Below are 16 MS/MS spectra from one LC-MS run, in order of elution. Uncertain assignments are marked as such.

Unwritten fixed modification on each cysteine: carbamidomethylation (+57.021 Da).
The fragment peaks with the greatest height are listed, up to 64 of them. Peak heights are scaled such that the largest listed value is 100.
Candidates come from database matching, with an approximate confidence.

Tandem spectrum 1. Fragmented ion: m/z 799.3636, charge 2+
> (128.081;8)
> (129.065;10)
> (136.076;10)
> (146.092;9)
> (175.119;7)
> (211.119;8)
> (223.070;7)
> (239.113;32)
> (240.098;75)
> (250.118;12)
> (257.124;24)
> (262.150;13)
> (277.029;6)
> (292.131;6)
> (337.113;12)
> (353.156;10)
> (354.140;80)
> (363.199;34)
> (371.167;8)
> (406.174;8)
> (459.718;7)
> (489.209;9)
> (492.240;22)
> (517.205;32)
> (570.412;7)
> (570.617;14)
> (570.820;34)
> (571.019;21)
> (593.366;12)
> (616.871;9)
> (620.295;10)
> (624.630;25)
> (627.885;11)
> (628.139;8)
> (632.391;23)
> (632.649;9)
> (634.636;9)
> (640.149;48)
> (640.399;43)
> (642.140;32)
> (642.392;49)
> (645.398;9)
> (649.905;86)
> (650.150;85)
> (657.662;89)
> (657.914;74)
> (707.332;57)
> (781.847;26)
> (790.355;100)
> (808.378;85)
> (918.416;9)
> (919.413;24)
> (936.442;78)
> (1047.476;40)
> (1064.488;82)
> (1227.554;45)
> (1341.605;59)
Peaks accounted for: 175.119 -> y1+, 262.150 -> y2+, 363.199 -> y3+, 492.240 -> y4+, 620.295 -> y5+, 707.332 -> y6+, 808.378 -> y7+, 936.442 -> y8+, 1064.488 -> y9+, 1227.554 -> y10+, 1341.605 -> y11+, 257.124 -> b2+, 371.167 -> b3+, 790.355 -> b6+, 918.416 -> y8-H2O+, 919.413 -> y8-NH3+, 459.718 -> y8-H2O++, 1047.476 -> y9-NH3+, 239.113 -> b2-H2O+, 240.098 -> b2-NH3+, 353.156 -> b3-H2O+, 354.140 -> b3-NH3+, 517.205 -> b4-NH3+, 292.131 -> internal-YQ, 406.174 -> internal-QNY, 136.076 -> immonium Y
Proposed peptides:
#1 QQNYQQTSQETSR	secure, 99%
Theoretical neutral mass: 1596.7128 Da; Matched intensity: 54%; Organism: Homo sapiens; Measured neutral mass: 1596.713 Da

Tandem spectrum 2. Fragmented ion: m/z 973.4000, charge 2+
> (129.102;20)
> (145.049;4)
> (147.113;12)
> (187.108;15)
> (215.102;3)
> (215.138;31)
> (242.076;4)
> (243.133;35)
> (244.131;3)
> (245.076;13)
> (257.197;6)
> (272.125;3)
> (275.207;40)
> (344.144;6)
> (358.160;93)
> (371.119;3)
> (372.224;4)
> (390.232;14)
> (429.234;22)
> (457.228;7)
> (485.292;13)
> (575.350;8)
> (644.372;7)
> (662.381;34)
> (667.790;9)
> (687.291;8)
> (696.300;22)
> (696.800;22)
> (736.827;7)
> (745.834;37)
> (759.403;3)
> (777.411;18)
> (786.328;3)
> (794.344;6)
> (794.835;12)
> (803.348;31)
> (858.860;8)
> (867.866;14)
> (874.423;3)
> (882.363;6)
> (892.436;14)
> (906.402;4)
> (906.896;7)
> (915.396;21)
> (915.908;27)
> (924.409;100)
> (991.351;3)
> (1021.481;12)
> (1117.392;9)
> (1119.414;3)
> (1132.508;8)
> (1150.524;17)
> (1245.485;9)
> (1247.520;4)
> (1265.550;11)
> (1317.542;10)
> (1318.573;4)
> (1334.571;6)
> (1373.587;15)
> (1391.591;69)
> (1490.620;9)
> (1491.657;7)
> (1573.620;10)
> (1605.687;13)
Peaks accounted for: no assignments
Proposed peptides: no peptide assigned
Measured neutral mass: 1944.785 Da

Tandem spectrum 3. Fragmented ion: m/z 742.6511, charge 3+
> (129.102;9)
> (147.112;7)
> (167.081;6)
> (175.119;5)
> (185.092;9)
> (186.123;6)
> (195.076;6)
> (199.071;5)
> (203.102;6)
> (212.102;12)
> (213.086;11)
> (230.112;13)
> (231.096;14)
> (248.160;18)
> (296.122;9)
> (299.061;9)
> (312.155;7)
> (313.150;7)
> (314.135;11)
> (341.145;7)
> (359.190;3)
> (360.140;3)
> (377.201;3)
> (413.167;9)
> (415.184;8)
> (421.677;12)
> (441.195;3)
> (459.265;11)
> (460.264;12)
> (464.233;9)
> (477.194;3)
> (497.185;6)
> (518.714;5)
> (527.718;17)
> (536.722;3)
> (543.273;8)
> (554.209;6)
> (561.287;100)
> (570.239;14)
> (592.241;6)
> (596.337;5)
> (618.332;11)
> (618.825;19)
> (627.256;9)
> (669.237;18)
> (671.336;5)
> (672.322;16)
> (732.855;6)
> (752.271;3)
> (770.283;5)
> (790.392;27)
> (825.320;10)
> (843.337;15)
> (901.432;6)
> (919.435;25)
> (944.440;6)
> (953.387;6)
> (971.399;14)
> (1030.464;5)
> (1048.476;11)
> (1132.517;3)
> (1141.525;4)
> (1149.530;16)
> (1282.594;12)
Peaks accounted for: no assignments
Proposed peptides: unknown
Measured neutral mass: 2224.931 Da

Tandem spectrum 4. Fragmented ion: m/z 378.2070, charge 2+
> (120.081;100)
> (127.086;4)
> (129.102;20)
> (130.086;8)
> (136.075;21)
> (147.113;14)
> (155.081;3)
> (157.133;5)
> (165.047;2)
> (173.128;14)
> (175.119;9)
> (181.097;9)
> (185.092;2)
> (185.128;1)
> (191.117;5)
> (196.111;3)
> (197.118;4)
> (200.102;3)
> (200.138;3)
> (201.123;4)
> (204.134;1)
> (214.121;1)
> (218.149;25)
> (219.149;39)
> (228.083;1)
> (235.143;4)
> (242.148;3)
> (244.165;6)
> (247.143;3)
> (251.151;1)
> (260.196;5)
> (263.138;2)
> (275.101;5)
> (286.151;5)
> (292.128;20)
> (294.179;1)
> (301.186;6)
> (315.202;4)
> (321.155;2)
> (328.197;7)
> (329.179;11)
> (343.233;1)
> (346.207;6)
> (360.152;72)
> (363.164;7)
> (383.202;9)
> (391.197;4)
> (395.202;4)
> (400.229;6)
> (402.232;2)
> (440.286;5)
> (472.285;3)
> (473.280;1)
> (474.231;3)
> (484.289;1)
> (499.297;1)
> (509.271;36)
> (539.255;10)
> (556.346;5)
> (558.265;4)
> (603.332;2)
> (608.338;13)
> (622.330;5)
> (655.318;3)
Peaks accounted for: no assignments
Proposed peptides: no peptide assigned
Measured neutral mass: 754.399 Da

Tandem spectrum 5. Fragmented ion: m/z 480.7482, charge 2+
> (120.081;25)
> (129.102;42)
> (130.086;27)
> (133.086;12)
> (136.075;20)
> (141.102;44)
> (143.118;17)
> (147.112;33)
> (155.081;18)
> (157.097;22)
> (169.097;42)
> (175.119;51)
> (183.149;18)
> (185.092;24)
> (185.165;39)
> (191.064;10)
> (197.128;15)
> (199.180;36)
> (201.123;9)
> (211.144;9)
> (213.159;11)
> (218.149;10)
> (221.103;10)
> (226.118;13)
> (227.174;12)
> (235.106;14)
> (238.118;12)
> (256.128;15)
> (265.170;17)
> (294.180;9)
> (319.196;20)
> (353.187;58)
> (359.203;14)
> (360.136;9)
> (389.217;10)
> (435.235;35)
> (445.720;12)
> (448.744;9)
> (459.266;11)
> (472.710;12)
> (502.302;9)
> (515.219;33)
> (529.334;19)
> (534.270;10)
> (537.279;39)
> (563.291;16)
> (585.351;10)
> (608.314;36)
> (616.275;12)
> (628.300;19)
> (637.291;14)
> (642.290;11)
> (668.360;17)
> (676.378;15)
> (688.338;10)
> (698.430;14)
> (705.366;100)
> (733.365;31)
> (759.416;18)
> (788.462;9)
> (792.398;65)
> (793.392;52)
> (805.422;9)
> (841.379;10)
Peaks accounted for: 175.119 -> y1+, 537.279 -> y4+, 608.314 -> y5+, 705.366 -> y6+, 792.398 -> y7+, 169.097 -> b2+, 256.128 -> b3+, 688.338 -> y6-NH3+, 238.118 -> b3-H2O+, 141.102 -> a2+, 120.081 -> immonium F
Proposed peptides:
#1 APSPASFQR	secure, 99%
Theoretical neutral mass: 959.4825 Da; Matched intensity: 31%; Organism: Homo sapiens; Measured neutral mass: 959.482 Da

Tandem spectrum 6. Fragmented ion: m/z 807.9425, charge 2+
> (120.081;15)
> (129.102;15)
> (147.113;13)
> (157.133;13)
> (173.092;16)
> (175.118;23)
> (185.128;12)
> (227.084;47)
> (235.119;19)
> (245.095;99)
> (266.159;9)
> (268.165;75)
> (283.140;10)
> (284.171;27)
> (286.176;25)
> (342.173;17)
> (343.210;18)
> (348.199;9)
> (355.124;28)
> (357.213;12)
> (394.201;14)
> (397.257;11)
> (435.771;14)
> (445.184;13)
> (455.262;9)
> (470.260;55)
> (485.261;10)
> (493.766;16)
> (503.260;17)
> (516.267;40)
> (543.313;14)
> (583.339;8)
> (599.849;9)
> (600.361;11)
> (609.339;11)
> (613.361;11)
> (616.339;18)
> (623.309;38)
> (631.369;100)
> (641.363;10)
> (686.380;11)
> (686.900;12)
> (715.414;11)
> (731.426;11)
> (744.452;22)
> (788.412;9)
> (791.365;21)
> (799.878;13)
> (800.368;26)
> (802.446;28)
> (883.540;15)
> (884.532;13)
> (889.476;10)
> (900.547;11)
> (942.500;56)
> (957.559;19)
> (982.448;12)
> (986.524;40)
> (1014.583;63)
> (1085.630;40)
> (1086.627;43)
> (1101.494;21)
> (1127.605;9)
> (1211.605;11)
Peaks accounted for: no assignments
Proposed peptides: no reliable match
Measured neutral mass: 1613.870 Da

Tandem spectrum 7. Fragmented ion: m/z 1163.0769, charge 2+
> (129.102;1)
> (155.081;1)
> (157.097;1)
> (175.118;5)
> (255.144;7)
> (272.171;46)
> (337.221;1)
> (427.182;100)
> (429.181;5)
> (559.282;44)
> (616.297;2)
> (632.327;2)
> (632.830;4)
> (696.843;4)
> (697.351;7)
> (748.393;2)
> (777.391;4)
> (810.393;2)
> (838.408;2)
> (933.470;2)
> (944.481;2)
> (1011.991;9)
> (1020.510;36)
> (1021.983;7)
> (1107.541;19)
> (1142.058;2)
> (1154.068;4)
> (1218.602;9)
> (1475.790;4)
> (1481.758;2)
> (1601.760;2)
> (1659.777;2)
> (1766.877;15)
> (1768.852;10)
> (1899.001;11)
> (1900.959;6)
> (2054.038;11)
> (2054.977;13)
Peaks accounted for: 175.118 -> y1+, 272.171 -> y2+, 559.282 -> y5+, 1107.541 -> y11+, 632.327 -> y12++, 696.843 -> y13++, 838.408 -> y16++, 1020.510 -> y20++, 157.097 -> b2+, 933.470 -> b10+, 1218.602 -> b12+, 1766.877 -> b18+, 255.144 -> y2-NH3+, 1601.760 -> y15-NH3+, 1011.991 -> y20-NH3++, 129.102 -> a2+, 1154.068 -> p-H2O++, 155.081 -> internal-PG, 697.351 -> y13++ iso1
Proposed peptides:
#1 GVEPGPLGPEERPPPAADASEPR	probable, 90%
Theoretical neutral mass: 2324.1397 Da; Matched intensity: 53%; Organism: Homo sapiens; Measured neutral mass: 2324.139 Da

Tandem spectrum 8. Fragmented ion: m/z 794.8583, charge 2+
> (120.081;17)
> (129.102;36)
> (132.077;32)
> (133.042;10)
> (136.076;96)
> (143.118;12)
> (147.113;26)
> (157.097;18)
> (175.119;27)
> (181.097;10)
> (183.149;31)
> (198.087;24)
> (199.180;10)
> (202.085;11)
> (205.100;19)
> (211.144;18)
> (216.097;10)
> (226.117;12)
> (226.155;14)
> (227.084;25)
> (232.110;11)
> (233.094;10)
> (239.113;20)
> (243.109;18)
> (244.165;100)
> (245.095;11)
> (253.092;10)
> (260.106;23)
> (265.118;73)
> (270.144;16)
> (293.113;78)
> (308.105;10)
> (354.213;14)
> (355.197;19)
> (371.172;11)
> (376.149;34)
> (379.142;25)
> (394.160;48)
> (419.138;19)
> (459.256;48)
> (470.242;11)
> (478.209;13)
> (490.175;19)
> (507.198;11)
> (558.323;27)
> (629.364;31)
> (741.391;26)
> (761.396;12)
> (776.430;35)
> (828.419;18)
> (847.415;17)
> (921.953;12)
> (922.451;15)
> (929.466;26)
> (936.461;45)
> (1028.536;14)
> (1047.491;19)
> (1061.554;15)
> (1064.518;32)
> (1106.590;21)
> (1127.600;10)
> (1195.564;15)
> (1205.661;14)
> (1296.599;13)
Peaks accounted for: 147.113 -> y1+, 244.165 -> y2+, 459.256 -> y4+, 558.323 -> y5+, 629.364 -> y6+, 776.430 -> y7+, 936.461 -> y8+, 1064.518 -> y9+, 1195.564 -> y10+, 1296.599 -> y11+, 293.113 -> b2+, 394.160 -> b3+, 129.102 -> y1-H2O+, 226.155 -> y2-H2O+, 354.213 -> y3-H2O+, 355.197 -> y3-NH3+, 1047.491 -> y9-NH3+, 376.149 -> b3-H2O+, 265.118 -> a2+, 198.087 -> internal-SQ-H2O, 205.100 -> internal-TM-CO, 216.097 -> internal-SQ, 226.117 -> internal-QP, 232.110 -> internal-MQ-CO, 233.094 -> internal-TM, 260.106 -> internal-MQ, 308.105 -> internal-CF, 379.142 -> internal-CFA, 478.209 -> internal-CFAV, 507.198 -> internal-QCFA, 120.081 -> immonium F, 133.042 -> immonium C(cam), 136.076 -> immonium Y
Proposed peptides:
#1 YETMQCFAVSQPK	secure, 99%
Theoretical neutral mass: 1587.7062 Da; Matched intensity: 65%; Organism: Homo sapiens; Measured neutral mass: 1587.702 Da

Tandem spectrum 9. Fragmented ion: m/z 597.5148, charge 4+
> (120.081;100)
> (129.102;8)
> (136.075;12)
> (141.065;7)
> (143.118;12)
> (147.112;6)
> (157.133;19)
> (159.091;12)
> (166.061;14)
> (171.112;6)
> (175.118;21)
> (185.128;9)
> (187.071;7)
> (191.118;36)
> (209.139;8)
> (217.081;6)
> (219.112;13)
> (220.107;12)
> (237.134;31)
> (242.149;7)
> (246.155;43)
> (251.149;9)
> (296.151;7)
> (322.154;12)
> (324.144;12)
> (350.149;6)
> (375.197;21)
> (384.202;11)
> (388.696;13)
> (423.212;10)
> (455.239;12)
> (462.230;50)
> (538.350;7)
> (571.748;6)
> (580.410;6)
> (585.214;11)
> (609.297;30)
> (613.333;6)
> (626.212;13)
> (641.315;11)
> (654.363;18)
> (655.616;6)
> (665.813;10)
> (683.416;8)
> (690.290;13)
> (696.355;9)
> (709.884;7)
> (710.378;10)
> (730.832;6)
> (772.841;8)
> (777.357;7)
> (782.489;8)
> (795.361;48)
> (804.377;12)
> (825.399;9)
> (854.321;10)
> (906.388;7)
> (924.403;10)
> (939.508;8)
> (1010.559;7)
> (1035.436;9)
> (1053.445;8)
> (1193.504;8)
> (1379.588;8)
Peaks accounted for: no assignments
Proposed peptides: none found
Measured neutral mass: 2386.030 Da

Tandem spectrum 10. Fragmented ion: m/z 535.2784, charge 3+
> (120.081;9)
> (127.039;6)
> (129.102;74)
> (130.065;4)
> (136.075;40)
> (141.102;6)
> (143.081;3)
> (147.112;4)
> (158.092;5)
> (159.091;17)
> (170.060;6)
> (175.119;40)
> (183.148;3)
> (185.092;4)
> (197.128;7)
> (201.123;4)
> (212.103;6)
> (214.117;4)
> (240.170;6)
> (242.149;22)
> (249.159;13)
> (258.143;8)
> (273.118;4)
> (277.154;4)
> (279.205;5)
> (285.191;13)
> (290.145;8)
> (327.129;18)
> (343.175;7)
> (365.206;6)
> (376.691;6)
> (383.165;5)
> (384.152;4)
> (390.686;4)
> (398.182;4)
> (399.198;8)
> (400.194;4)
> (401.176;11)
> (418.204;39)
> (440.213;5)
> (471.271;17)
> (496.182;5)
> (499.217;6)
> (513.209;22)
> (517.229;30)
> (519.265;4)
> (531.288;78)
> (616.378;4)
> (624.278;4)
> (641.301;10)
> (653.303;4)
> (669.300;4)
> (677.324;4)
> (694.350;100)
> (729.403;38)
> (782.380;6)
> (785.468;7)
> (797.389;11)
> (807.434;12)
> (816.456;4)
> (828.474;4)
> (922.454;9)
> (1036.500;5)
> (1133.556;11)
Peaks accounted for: 147.112 -> y1+, 694.350 -> y6+, 922.454 -> y8+, 1133.556 -> y10+, 158.092 -> b3++, 471.271 -> b4+, 129.102 -> y1-H2O+, 677.324 -> y6-NH3+
Proposed peptides:
#1 RASRNPVESAM(+15.99)ELK	probable, 85%
Theoretical neutral mass: 1602.8148 Da; Matched intensity: 26%; Organism: Homo sapiens; Measured neutral mass: 1602.813 Da

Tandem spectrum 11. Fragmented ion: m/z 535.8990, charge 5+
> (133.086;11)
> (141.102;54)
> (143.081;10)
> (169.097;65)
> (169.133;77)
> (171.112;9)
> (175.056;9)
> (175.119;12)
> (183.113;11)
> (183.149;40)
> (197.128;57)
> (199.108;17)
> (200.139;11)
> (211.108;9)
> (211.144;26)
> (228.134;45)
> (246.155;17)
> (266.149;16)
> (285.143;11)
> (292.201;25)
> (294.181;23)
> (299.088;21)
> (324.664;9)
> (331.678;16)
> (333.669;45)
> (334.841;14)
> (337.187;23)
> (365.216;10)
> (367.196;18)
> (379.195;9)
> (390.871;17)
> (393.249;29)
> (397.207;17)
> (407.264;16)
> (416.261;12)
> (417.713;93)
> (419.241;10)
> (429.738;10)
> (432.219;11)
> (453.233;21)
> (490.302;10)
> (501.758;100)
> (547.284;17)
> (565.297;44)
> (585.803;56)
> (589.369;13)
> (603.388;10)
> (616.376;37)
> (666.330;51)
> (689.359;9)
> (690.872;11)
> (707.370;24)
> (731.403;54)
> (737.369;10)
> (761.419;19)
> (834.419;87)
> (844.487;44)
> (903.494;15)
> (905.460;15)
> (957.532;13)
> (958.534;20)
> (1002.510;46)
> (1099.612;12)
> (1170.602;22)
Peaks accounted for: 175.119 -> y1+, 246.155 -> y2+, 432.219 -> y4+, 285.143 -> y5++, 666.330 -> y6+, 333.669 -> y6++, 737.369 -> y7+, 834.419 -> y8+, 417.713 -> y8++, 905.460 -> y9+, 453.233 -> y9++, 1002.510 -> y10+, 501.758 -> y10++, 334.841 -> y10+++, 1170.602 -> y12+, 585.803 -> y12++, 390.871 -> y12+++, 690.872 -> y14++, 143.081 -> b2+, 707.370 -> b8+, 903.494 -> b10+, 1099.612 -> b12+, 324.664 -> y6-H2O++, 731.403 -> y15-H2O++, 689.359 -> b8-H2O+, 141.102 -> internal-AP-CO, 169.097 -> internal-AP, 169.133 -> internal-PV-CO, 171.112 -> internal-PT-CO, 183.149 -> internal-PL-CO, 197.128 -> internal-PV, 199.108 -> internal-PT, 211.144 -> internal-PL, 266.149 -> internal-PAP, 294.181 -> internal-PVP, 337.187 -> internal-PAPA, 365.216 -> internal-PAPV, 367.196 -> internal-APTP, 393.249 -> internal-PVPV, 397.207 -> internal-PTPT, 407.264 -> internal-PVPL, 490.302 -> internal-PVPVP, 565.297 -> internal-PTPTPA, 589.369 -> internal-PVPVPV, 603.388 -> internal-PVPVPL
Proposed peptides:
#1 AAPTPTPAPVPVPVPLPAPAPAPHGEAR	secure, 99%
Theoretical neutral mass: 2674.4595 Da; Matched intensity: 79%; Organism: Homo sapiens; Measured neutral mass: 2674.459 Da

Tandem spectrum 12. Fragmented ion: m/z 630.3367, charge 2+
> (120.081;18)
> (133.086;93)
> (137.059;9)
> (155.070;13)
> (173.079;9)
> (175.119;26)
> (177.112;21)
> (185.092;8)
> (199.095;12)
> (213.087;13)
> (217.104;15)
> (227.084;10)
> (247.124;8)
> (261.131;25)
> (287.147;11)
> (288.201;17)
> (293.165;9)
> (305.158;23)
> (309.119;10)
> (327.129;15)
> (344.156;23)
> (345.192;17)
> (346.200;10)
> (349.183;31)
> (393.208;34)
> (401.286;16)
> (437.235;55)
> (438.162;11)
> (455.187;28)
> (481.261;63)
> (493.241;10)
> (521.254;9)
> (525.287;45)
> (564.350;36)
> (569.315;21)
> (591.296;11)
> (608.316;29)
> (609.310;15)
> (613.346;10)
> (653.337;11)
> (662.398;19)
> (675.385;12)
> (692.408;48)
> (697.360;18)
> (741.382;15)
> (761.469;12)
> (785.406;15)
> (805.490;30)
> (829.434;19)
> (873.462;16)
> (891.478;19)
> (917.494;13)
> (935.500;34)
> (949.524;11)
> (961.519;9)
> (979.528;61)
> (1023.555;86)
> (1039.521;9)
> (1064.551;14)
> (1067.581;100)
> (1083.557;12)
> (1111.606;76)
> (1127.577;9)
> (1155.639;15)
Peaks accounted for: 175.119 -> y1+, 288.201 -> y2+, 401.286 -> y3+, 564.350 -> y4+, 692.408 -> y5+, 805.490 -> y6+, 213.087 -> b2+, 327.129 -> b3+, 455.187 -> b4+, 675.385 -> y5-NH3+, 309.119 -> b3-H2O+, 438.162 -> b4-NH3+, 185.092 -> a2+
Proposed peptides:
#1 (-17.03)-QTNQLQYLLR	probable, 90%
Theoretical neutral mass: 1258.6670 Da; Matched intensity: 18%; Organism: Homo sapiens; Measured neutral mass: 1258.659 Da

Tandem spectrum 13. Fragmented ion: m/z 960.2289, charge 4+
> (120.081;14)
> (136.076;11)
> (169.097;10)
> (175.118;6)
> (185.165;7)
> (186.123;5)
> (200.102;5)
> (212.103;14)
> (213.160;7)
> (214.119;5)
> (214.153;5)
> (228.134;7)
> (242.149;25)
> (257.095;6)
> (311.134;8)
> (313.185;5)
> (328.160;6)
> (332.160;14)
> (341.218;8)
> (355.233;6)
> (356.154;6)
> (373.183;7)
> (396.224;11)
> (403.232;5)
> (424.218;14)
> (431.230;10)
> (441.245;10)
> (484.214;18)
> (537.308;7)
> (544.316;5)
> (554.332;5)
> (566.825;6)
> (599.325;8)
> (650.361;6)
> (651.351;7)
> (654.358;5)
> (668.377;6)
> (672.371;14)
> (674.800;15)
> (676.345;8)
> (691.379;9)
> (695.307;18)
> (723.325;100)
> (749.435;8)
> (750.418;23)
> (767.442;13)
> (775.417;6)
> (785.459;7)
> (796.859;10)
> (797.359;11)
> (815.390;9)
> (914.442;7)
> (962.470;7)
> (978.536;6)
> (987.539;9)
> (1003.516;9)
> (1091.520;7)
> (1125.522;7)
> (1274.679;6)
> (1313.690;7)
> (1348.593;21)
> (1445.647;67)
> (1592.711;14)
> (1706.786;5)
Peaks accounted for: 175.118 -> y1+, 599.325 -> y5+, 962.470 -> y8+, 1091.520 -> y9+, 1348.593 -> y11+, 674.800 -> y11++, 1445.647 -> y12+, 723.325 -> y12++, 1592.711 -> y13+, 796.859 -> y13++, 200.102 -> b2+, 328.160 -> b4+, 441.245 -> b5+, 554.332 -> b6+, 668.377 -> b7+, 767.442 -> b8+, 978.536 -> b10+, 311.134 -> b4-NH3+, 424.218 -> b5-NH3+, 537.308 -> b6-NH3+, 650.361 -> b7-H2O+, 651.351 -> b7-NH3+, 749.435 -> b8-H2O+, 750.418 -> b8-NH3+, 169.097 -> internal-PA, 185.165 -> internal-VL-CO, 186.123 -> internal-NV-CO, 212.103 -> internal-PN, 213.160 -> internal-VL, 214.119 -> internal-NV, 214.153 -> internal-LQ-CO, 228.134 -> internal-IN, 242.149 -> internal-LQ, 313.185 -> internal-AAGI, 332.160 -> internal-PAY, 341.218 -> internal-IIN, 355.233 -> internal-LQI, 356.154 -> internal-NPGS, 431.230 -> internal-PAYV, 484.214 -> internal-PGSNQ, 672.371 -> internal-PAYVLQ, 120.081 -> immonium F, 136.076 -> immonium Y, 797.359 -> y13++ iso1
Proposed peptides:
#1 QAAGIINVPNPGSNQPAYVLQIFPPCEFSESHLSR	probable, 90%
Theoretical neutral mass: 3836.8944 Da; Matched intensity: 79%; Organism: Homo sapiens; Measured neutral mass: 3836.886 Da

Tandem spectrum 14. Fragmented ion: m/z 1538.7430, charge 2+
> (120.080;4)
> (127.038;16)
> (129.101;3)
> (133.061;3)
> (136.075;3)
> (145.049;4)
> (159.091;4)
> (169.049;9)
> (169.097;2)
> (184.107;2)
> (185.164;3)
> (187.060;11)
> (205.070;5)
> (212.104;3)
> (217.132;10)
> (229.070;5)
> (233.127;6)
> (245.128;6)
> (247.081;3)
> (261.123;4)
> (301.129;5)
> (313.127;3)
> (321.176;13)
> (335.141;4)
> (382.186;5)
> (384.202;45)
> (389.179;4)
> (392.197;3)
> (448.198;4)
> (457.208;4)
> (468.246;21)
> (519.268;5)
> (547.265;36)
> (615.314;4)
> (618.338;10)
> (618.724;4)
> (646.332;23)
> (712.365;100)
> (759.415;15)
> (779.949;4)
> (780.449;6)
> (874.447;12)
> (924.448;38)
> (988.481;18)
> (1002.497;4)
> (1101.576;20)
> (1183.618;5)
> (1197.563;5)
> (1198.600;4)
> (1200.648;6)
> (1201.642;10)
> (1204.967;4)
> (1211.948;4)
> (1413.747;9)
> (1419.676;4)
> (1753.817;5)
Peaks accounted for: no assignments
Proposed peptides: unassigned
Measured neutral mass: 3075.471 Da
A peptide near this m/z would explain some peaks: VFHYVLDNLVNVMNGYCLPDPFFSSK (2+), giving 321.176 -> y3+, 384.202 -> b3+, 468.246 -> y4+, 547.265 -> b4+, 615.314 -> y5+, 646.332 -> b5+, 712.365 -> y6+, 759.415 -> b6+, 874.447 -> b7+, 924.448 -> y8+, 1101.576 -> b9+, 1197.563 -> y10+, 1200.648 -> b10+, 1413.747 -> b12+

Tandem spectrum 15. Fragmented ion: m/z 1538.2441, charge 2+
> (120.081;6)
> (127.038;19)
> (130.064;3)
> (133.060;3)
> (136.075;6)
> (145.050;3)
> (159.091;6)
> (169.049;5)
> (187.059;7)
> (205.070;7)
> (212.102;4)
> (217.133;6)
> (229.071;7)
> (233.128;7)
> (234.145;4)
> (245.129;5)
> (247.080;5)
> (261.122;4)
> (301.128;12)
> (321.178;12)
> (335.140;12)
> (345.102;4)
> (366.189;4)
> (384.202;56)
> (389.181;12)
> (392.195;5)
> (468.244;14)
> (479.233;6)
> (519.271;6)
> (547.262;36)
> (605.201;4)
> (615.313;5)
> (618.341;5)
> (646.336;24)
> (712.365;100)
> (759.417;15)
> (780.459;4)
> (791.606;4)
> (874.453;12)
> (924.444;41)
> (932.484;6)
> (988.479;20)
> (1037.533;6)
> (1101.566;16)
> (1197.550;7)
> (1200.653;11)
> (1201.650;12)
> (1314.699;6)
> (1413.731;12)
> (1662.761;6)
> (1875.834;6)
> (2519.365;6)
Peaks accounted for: 234.145 -> y2+, 321.178 -> y3+, 468.244 -> y4+, 615.313 -> y5+, 712.365 -> y6+, 924.444 -> y8+, 1037.533 -> y9+, 1197.550 -> y10+, 1662.761 -> y14+, 1875.834 -> y16+, 384.202 -> b3+, 547.262 -> b4+, 646.336 -> b5+, 759.417 -> b6+, 874.453 -> b7+, 988.479 -> b8+, 1101.566 -> b9+, 1200.653 -> b10+, 1314.699 -> b11+, 1413.731 -> b12+, 366.189 -> b3-H2O+, 519.271 -> a4+, 618.341 -> a5+, 217.133 -> internal-PF-CO, 245.129 -> internal-PF, 301.128 -> internal-HY, 392.195 -> internal-PFF, 120.081 -> immonium F, 136.075 -> immonium Y, 1201.650 -> b10+ iso1
Proposed peptides:
#1 VFHYVLDNLVNVMNGYCLPDPFFSSK	secure, 99%
Theoretical neutral mass: 3074.4670 Da; Matched intensity: 78%; Organism: Homo sapiens; Measured neutral mass: 3074.474 Da

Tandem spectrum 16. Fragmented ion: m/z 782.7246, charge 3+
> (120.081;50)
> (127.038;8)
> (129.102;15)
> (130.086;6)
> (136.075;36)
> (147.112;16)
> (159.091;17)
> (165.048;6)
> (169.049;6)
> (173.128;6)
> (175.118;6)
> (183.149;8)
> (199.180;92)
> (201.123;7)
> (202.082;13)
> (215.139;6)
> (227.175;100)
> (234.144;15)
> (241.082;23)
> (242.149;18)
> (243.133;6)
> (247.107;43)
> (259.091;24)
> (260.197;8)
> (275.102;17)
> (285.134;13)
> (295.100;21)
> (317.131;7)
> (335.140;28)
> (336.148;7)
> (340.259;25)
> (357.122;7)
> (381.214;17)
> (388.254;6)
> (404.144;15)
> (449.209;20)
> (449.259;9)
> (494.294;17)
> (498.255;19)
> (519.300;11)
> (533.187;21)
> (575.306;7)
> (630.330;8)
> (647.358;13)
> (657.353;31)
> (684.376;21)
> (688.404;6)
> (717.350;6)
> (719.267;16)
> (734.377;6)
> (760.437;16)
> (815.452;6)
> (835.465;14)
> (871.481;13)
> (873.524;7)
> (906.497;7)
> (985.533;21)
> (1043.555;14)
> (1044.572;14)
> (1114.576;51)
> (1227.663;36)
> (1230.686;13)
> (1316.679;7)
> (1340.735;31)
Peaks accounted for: 147.112 -> y1+, 260.197 -> y2+, 388.254 -> y3+, 519.300 -> y4+, 647.358 -> y5+, 760.437 -> y6+, 873.524 -> y7+, 1230.686 -> y10+, 684.376 -> y11++, 275.102 -> b2+, 404.144 -> b3+, 533.187 -> b4+, 719.267 -> b5+, 129.102 -> y1-H2O+, 130.086 -> y1-NH3+, 630.330 -> y5-NH3+, 247.107 -> a2+, 120.081 -> immonium F, 136.075 -> immonium Y, 159.091 -> immonium W
Proposed peptides:
#1 (-17.03)-QYEEWLFHTQQLLQMQLK	secure, 99%
Theoretical neutral mass: 2345.1514 Da; Matched intensity: 31%; Organism: Homo sapiens; Measured neutral mass: 2345.152 Da

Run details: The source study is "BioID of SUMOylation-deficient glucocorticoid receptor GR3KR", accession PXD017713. The sample was taken from Homo sapiens. Sample details: strain: Flp-In 293 T-REx; material: cells; genotype: BirA*-GR3KR SUMOylation-deficient glucocorticoid receptor (K277,293,703R), tetracycline-inducible; treatment: dexamethasone; time: 6 h; extract: Strep-Tactin biotin pull-down. Digested with trypsin. Fragmentation: HCD; instrument: LTQ Orbitrap Elite.